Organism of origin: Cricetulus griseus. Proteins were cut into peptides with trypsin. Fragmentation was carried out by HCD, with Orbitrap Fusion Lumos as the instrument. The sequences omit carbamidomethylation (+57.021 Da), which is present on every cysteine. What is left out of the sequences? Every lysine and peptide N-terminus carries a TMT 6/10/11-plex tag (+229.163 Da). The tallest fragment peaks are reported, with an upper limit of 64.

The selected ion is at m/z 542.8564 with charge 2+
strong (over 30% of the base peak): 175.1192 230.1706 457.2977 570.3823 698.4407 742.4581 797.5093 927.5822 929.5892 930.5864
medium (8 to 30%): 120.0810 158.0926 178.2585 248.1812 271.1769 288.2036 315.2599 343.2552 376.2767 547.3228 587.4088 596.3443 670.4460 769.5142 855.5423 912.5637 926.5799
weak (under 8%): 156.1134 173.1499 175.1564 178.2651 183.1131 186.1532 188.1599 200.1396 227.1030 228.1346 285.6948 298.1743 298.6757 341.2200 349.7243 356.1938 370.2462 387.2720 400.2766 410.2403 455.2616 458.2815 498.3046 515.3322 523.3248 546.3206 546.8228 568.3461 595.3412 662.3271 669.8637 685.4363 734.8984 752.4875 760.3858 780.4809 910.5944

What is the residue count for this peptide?
It contains 8 residues.

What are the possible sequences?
{"LGGLQVLR": "99%"}

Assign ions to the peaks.
| m/z | ion |
|---|---|
| 698.4407 | b5 |
| 230.1706 | tag ion |
| 175.1192 | y1 |
| 570.3823 | b4 |
| 742.4581 | y7 |
| 797.5093 | b6 |
| 457.2977 | b3 |
| 343.2552 | b1 |
| 670.4460 | a5 |
| 315.2599 | a1 |
| 271.1769 | y2-NH3 |
| 769.5142 | a6 |
| 158.0926 | y1-NH3 |
| 288.2036 | y2 |
| 910.5944 | b7 |
| 356.1938 | GGLQ internal |
| 400.2766 | b2 |
| 685.4363 | y6 |
| 228.1346 | QV internal |
| 387.2720 | y3 |
| 200.1396 | QV-CO internal |
| 341.2200 | LQV internal |
| 370.2462 | y3-NH3 |
| 498.3046 | y4-NH3 |
| 780.4809 | b6-NH3 |
| 515.3322 | y4 |

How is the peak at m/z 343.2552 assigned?
The signal at m/z 343.2552 corresponds to b1, namely the first residue (L), charge 1+.